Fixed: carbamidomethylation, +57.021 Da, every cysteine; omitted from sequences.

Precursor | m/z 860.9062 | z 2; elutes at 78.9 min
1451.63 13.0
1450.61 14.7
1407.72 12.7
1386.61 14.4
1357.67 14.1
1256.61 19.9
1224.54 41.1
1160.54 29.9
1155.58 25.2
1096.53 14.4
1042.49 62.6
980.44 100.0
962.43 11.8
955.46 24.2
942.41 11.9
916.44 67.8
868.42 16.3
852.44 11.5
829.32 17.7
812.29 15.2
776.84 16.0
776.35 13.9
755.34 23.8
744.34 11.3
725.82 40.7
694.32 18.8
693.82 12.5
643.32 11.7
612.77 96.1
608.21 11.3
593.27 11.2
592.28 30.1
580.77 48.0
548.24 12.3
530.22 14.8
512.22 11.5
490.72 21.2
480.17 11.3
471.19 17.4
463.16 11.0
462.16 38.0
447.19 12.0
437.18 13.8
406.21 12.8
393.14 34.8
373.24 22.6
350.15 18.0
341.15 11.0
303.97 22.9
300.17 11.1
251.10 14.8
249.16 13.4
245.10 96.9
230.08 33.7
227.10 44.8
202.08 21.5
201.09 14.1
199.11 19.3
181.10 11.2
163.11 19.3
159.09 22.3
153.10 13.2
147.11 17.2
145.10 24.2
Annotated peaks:
147.11 y1 +K
406.21 y3 +MQ
592.28 y5 +GE
755.34 y6 +Y
868.42 y7 +L
955.46 y8 +S
1042.49 y9 +S
1155.58 y10 +L
1256.61 y11 +T
1357.67 y12 +T
201.09 b2 +EA
447.19 b4-18
548.24 b5-18
Likeliest peptide: EAYTTLSSLYGEMQK - very high, 99%
Modifications: none; Formula: C75H117N17O27S; Monoisotopic mass: 1719.8026 Da; Precursor mass error: -2.7 ppm; Protein: Osteoclastosis associated transmembrane protein 1 (OSTM1, Q0VCT5); Residues: 226-240; Order taken from the database: E1-A2, G11-E12, M13-Q14

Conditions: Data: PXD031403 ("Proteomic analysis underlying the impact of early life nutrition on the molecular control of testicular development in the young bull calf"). The sample comes from Bos taurus. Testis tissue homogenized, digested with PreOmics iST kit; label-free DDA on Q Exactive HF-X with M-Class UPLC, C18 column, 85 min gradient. Experimental condition: material: testes parenchyma. The digestion used trypsin. Frag. method: HCD.